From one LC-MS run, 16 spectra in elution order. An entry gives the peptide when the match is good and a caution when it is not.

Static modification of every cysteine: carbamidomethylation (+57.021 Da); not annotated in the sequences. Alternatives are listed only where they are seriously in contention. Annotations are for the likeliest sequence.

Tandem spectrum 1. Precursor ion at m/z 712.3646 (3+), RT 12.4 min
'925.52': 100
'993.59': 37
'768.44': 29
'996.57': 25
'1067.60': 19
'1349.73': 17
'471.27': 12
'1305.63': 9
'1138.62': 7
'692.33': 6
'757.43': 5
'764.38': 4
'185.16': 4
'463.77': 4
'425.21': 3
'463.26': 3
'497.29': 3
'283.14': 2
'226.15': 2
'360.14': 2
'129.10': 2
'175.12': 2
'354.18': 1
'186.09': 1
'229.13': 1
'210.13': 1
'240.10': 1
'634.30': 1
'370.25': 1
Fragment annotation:
175.12 y1
471.27 y5
757.43 y8
925.52 y10
463.26 y10²⁺
1067.60 y12
1138.62 y13
1349.73 y15
185.16 a2
186.09 int. NA
226.15 int. KP
283.14 int. PNA
354.18 int. PNAA
425.21 int. PNAAA
Likeliest peptide: LVGGAASDDPNAAAPASAKPAAGR
Confidence in the match: 0.90
Competing matches: none close
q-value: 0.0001

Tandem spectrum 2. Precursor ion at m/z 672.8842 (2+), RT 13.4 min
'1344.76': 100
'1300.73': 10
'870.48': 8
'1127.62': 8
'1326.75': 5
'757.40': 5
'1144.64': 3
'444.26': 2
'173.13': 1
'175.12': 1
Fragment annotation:
175.12 y1
444.26 y4
1144.64 y11
757.40 y7-NH3
870.48 y8-NH3
1127.62 y11-NH3
173.13 a2
1344.76 p
Likeliest peptide: TVTGVLSSRPTAR
Confidence in the match: 0.90
Competing matches: none close
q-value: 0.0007

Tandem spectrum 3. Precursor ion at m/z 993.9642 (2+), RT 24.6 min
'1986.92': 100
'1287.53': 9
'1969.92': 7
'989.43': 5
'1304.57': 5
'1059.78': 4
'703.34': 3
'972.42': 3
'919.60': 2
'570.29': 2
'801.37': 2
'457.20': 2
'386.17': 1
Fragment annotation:
703.34 y5
989.43 y8
1304.57 y10
801.37 y13²⁺
386.17 b4
457.20 b5
570.29 b6
972.42 y8-NH3
1287.53 y10-NH3
1986.92 p
Likeliest peptide: GEQAALIWEGNDENERR
Confidence in the match: 0.90
Competing matches: none close
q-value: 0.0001

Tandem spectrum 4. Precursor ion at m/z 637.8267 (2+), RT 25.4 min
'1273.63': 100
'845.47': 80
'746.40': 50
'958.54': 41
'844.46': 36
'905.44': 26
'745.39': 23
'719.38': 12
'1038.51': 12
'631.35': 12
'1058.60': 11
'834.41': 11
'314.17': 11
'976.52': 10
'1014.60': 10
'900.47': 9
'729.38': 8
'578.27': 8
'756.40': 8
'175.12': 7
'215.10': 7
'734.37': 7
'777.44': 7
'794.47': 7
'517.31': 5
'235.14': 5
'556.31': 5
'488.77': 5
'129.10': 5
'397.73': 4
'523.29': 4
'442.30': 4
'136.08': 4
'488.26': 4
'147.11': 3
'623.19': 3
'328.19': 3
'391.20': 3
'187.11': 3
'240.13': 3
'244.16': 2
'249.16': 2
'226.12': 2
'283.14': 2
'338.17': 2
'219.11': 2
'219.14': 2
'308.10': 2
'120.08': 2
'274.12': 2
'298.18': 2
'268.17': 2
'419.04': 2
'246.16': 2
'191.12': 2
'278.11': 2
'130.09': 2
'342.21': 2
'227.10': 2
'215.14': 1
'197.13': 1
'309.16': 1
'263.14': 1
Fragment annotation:
175.12 y1
246.16 y2
556.31 y5
719.38 y6
834.41 y7
905.44 y8
136.08 imm. Y
Likeliest peptide: GAAGLADYNPVAR
Confidence in the match: 0.90
Competing matches: none close
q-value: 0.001

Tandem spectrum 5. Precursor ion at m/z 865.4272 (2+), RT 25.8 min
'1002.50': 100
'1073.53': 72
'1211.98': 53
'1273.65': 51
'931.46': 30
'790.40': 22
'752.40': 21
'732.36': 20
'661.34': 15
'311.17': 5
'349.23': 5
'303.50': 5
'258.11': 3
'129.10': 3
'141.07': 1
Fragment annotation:
732.36 y8
931.46 y10
1002.50 y11
1073.53 y12
1273.65 y14
258.11 b3
Likeliest peptide: AGEAGASLAAAQAAAEGTGR
Confidence in the match: 0.90
Competing matches: none close
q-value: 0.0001

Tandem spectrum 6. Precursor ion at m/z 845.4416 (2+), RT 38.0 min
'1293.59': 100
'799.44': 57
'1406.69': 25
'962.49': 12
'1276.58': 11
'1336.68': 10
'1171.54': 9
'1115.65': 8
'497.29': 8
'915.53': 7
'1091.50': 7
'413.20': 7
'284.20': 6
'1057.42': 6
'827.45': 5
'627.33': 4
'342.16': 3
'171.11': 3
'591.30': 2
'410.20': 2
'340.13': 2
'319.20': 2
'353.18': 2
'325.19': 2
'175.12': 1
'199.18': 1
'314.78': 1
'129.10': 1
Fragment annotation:
175.12 y1
799.44 y8
962.49 y9
1293.59 y12
1406.69 y13
171.11 b2
284.20 b3
1276.58 y12-NH3
Likeliest peptide: AVLIGCNYPGTNAALR
Confidence in the match: 0.90
Competing matches: none close
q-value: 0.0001

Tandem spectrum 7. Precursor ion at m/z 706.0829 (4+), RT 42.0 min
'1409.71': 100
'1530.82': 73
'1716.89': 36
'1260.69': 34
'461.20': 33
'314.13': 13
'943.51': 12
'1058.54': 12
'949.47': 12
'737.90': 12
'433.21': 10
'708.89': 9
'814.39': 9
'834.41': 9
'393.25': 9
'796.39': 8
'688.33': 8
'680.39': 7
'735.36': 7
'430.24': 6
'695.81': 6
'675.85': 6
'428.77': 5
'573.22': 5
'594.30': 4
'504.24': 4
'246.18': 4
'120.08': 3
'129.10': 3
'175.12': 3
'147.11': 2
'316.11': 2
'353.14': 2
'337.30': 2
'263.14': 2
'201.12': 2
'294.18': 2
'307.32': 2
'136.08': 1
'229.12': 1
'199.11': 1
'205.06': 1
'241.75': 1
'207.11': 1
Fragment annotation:
175.12 y1
393.25 y6²⁺
428.77 y7²⁺
1260.69 y11
680.39 y12²⁺
708.89 y13²⁺
1530.82 y15
1716.89 y17
199.11 b2-NH3
573.22 b11-NH3²⁺
316.11 int. EGE
Likeliest peptide: SKESNEDEGEGEGGGVSTTDALDLLRR
Confidence in the match: 0.90
Competing matches: none close
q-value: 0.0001

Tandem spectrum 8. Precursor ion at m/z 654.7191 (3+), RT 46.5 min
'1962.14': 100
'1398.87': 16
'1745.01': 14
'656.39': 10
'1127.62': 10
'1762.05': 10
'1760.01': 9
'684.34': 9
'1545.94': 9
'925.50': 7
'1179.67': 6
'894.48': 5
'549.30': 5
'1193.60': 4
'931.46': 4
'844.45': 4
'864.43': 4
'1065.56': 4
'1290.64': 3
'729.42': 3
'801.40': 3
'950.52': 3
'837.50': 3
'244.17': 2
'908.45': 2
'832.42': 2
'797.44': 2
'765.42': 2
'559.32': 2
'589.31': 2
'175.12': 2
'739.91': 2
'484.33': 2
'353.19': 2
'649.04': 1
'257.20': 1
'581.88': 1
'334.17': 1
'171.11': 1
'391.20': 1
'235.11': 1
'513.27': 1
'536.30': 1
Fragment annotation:
175.12 y1
484.33 y4
581.88 y11²⁺
1762.05 y16
1398.87 y13-NH3
1545.94 y14-NH3
837.50 y15-NH3²⁺
649.04 p-NH3³⁺
1962.14 p
Likeliest peptide: AEAQFPRPAAGLLRPIVR
Confidence in the match: 0.60
Competing matches: none of these, 0.40

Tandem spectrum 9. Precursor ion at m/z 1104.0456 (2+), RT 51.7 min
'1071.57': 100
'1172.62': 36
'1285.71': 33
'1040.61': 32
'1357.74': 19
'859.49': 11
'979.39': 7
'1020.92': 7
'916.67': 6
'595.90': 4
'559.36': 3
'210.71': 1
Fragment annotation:
559.36 y5
859.49 y9
1071.57 y11
1172.62 y12
1285.71 y13
Likeliest peptide: VYTDGDEAALTPDVGGSGTLLR
Confidence in the match: 0.60
Competing matches: none of these, 0.40

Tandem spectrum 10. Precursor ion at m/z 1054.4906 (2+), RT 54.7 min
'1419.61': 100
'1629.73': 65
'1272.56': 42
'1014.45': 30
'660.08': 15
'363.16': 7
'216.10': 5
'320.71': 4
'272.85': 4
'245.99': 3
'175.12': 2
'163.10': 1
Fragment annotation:
175.12 y1
1014.45 y8
1272.56 y11
1419.61 y12
216.10 b2
363.16 b3
1629.73 y14-NH3
Likeliest peptide: SQFVQVFGNSPDETAYYR
Confidence in the match: 0.90
Competing matches: none close
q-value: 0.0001

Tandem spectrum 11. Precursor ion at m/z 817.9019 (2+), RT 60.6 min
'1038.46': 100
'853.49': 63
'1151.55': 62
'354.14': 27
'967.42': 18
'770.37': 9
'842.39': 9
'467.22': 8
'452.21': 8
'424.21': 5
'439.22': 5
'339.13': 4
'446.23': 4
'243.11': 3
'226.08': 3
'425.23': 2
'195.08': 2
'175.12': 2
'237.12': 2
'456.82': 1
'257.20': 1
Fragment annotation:
175.12 y1
967.42 y7
1038.46 y8
1151.55 y9
243.11 b3
226.08 b3-NH3
354.14 b4-NH3
467.22 b5-NH3
Likeliest peptide: ANGQIIACNEIFER
Confidence in the match: 0.90
Competing matches: none close
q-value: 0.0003

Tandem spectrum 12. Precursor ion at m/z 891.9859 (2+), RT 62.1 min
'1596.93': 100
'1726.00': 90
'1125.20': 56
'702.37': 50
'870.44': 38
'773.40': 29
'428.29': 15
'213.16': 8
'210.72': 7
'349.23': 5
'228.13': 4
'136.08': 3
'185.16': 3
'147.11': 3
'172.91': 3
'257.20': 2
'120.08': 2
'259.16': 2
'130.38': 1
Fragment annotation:
147.11 y1
702.37 y6
773.40 y7
213.16 b2
185.16 a2
Likeliest peptide: VLLMTLQNPAPTLEDK
Confidence in the match: 0.90
Competing matches: none close
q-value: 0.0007

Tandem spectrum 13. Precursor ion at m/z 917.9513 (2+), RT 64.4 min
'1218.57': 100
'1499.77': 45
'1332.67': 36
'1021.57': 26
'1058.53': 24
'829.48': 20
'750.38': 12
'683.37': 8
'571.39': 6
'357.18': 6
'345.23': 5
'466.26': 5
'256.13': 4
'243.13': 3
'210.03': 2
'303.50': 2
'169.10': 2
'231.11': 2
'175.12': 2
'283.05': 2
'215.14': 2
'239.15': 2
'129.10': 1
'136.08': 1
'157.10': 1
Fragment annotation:
175.12 y1
345.23 y3
571.39 y5
829.48 y7
1218.57 y10
750.38 y13²⁺
231.11 b2-H2O
169.10 int. PA
215.14 int. EL-CO
243.13 int. EL
256.13 int. SPA
357.18 int. TSPA
Likeliest peptide: FTSPALCNDEELIGLR
Confidence in the match: 0.90
Competing matches: none close
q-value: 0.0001

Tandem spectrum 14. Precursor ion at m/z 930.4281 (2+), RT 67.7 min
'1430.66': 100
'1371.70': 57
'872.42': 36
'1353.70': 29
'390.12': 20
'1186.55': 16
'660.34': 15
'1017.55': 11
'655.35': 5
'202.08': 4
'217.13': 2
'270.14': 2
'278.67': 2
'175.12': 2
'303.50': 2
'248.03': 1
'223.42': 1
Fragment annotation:
175.12 y1
660.34 y5
872.42 y7
1186.55 y10
1430.66 y12
202.08 b2
Likeliest peptide: SNLDPFGEQPDGELWR
Confidence in the match: 0.90
Competing matches: none close
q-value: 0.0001

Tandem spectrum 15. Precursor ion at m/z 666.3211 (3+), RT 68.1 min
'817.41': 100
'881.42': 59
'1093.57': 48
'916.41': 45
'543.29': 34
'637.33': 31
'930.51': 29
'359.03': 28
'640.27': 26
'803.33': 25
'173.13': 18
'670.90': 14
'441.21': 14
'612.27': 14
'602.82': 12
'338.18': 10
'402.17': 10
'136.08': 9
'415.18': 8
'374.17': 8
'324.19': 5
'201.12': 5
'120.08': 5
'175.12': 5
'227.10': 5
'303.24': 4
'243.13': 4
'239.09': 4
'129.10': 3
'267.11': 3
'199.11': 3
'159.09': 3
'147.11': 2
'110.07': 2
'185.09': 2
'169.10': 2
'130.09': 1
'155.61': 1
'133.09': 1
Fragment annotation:
175.12 y1
338.18 y2
637.33 y5
881.42 y7
441.21 y7²⁺
201.12 b2
817.41 y7-CH4SO
930.51 y8-CH4SO
1093.57 y9-CH4SO
173.13 a2
374.17 int. PEF
640.27 int. PEFEH
803.33 int. PEFEHY
110.07 imm. H
120.08 imm. F
136.08 imm. Y
Likeliest peptide: SIPEFEHYLPM(+15.99)GLEYR
Confidence in the match: 0.90
Competing matches: none close
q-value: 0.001

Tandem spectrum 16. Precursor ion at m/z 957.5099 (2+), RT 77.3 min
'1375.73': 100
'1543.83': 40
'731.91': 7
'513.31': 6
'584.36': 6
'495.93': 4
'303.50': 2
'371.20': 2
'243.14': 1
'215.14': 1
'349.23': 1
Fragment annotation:
513.31 y4
584.36 y5
1375.73 y12
1543.83 y14
243.14 b2
371.20 b3
215.14 a2
Likeliest peptide: LEQPAPAYEALFAPIQR
Confidence in the match: 0.90
Competing matches: none close
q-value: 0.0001

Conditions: Source species: Chlamydomonas reinhardtii. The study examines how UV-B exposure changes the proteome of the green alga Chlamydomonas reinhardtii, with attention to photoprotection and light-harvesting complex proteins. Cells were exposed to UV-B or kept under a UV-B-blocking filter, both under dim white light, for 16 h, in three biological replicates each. Sample details: material: cells, membrane-enriched pellet; treatment: control (UV-B blocked); time: 16 h; medium: High Salt Medium. Digestion was done with trypsin. Measurements were performed with Q Exactive HF as the instrument.